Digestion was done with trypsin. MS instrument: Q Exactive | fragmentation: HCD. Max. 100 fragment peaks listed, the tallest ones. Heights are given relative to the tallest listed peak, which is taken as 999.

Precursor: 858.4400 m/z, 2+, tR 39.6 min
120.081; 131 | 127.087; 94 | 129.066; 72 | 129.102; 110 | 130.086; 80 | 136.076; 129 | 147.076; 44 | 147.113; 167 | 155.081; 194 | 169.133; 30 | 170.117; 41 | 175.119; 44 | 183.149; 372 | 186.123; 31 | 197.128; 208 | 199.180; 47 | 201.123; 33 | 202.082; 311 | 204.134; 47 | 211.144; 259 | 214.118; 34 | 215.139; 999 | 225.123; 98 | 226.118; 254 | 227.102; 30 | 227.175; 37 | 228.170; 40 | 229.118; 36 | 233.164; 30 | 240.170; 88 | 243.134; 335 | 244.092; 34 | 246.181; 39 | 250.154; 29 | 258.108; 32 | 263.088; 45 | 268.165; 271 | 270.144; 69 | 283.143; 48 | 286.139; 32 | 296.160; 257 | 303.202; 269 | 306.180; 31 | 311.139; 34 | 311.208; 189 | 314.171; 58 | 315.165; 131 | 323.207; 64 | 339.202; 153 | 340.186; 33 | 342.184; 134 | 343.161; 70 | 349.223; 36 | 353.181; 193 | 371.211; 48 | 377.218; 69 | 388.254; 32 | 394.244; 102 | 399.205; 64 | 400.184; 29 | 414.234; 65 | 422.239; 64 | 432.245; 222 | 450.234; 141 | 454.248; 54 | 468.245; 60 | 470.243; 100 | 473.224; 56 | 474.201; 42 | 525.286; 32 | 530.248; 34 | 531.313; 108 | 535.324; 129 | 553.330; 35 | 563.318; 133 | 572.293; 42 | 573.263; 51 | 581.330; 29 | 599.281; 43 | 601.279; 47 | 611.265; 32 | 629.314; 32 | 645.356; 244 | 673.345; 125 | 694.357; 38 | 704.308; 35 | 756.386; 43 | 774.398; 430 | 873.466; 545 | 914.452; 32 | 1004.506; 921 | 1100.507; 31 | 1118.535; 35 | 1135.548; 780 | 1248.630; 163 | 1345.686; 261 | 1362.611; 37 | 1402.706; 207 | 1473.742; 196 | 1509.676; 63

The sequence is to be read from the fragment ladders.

Precursor neutral mass is 1714.865 Da (m/z 858.4400, charge state 2+).

The y series goes from the C-terminus, and its starting value is water plus a proton (19.018):
y1 147.113: +128.095 = K
y2 246.181: +99.068 = V
y3 303.202: +57.021 = G
y4 432.245: +129.043 = E
y5 531.313: +99.068 = V
y6 645.356: +114.043 = N
y7 774.398: +129.042 = E
y8 873.466: +99.068 = V
y9 1004.506: +131.040 = M
y10 1135.548: +131.042 = M
y11 1248.630: +113.082 = L/I
y12 1345.686: +97.056 = P
y13 1402.706: +57.020 = G
y14 1473.742: +71.036 = A
Last y ion to MH+: 242.13 = a gap (could be E + L/I, or K + N, in either order)

b series, reading in from the N-terminus, initial value a proton (1.007):
b2 243.134: +242.127 = a gap (could be E + L/I, or K + N, in either order)
b3 314.171: +71.037 = A
b5 468.245: +154.074 = a gap (could be G + P, in either order)
b6 581.330: +113.085 = L/I

Sequence with mass gaps: {242.127}AGPLMMVENVEGVK. Read L as L or I.

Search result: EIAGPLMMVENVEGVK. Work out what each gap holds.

EI accounts for the 242.127 gap (calc. 242.127).
Whole peptide: calculated 1714.863 Da, measured 1714.865.

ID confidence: confident
Fragment ions:
147.113  y1
246.181  y2
303.202  y3
432.245  y4
531.313  y5
645.356  y6
774.398  y7
873.466  y8
1004.506  y9
1135.548  y10
1248.630  y11
1345.686  y12
673.345  y12(2+)
1402.706  y13
1473.742  y14
243.134  b2
314.171  b3
468.245  b5
581.330  b6
129.102  y1-H2O
130.086  y1-NH3
228.170  y2-H2O
414.234  y4-H2O
756.386  y7-H2O
225.123  b2-H2O
296.160  b3-H2O
353.181  b4-H2O
450.234  b5-H2O
563.318  b6-H2O
694.357  b7-H2O
215.139  a2
553.330  a6
127.087  GP-CO internal
129.066  AG internal
155.081  GP internal
183.149  PL-CO internal
186.123  NV-CO internal
201.123  VE-CO internal
211.144  PL internal
214.118  NV internal
226.118  AGP internal
229.118  VE internal
244.092  EN internal
263.088  MM internal
268.165  GPL internal
286.139  VEG internal
339.202  IAGP internal
342.184  PLM internal
343.161  VEN internal
399.205  GPLM internal
400.184  NVEG internal
473.224  PLMM internal
474.201  MVEN internal
572.293  PLMMV internal